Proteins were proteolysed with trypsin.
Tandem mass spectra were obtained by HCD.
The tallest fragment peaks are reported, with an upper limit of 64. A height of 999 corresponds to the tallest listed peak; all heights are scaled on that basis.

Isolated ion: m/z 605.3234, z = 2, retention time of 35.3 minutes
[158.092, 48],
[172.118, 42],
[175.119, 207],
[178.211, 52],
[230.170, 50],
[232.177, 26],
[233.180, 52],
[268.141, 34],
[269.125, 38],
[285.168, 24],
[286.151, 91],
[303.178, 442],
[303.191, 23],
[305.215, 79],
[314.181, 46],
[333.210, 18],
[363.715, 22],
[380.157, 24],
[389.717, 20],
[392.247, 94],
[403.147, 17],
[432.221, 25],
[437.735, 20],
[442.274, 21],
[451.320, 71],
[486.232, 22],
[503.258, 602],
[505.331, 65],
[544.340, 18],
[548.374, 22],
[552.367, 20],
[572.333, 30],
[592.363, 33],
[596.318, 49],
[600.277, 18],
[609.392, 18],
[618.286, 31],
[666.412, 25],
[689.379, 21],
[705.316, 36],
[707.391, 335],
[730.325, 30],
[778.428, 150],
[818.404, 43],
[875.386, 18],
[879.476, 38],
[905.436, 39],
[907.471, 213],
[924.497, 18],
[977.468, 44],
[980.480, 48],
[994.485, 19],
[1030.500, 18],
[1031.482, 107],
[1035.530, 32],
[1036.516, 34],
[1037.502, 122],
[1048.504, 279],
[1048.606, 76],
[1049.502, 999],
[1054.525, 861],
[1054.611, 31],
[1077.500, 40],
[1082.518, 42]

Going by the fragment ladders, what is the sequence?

A precursor at m/z 605.3234 with charge 2+ means a neutral mass of 1208.632 Da.

y series read C-terminus first; origin at water plus a proton (19.018):
y1 175.119: +156.101 = R
y2 303.178: +128.059 = Q
y3 432.221: +129.043 = E
y4 503.258: +71.037 = A
y5 618.286: +115.028 = D
y6 705.316: +87.030 = S
y7 818.404: +113.088 = L/I
What is left from the last y ion to MH+: 391.24 = S with the terminal +304.21

b series, read from the N-terminus, beginning at a proton (1.007):
b1 392.247: +391.240 = S with the terminal +304.21
b2 505.331: +113.084 = L/I
b3 592.363: +87.032 = S
b4 707.391: +115.028 = D
b5 778.428: +71.037 = A
b6 907.471: +129.043 = E
b7 1035.530: +128.059 = Q
How far from the last b ion to MH+ minus water? 156.10 = R

With a calculated mass of 1208.632 Da, (tmtpro)-SISDAEQR is the matched peptide. Note that the steps do not separate L from I.

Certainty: almost certain, 99%
Marked peaks:
- 158.092: y1-NH3
- 175.119: y1
- 285.168: y2-H2O
- 286.151: y2-NH3
- 303.178: y2
- 305.215: whole tag
- 392.247: b1
- 403.147: internal-SDAE
- 432.221: y3
- 486.232: y4-NH3
- 503.258: y4
- 505.331: b2
- 592.363: b3
- 596.318: precursor-H2O++
- 600.277: y5-H2O
- 618.286: y5
- 689.379: b4-H2O
- 705.316: y6
- 707.391: b4
- 778.428: b5
- 818.404: y7
- 879.476: a6
- 907.471: b6
- 1035.530: b7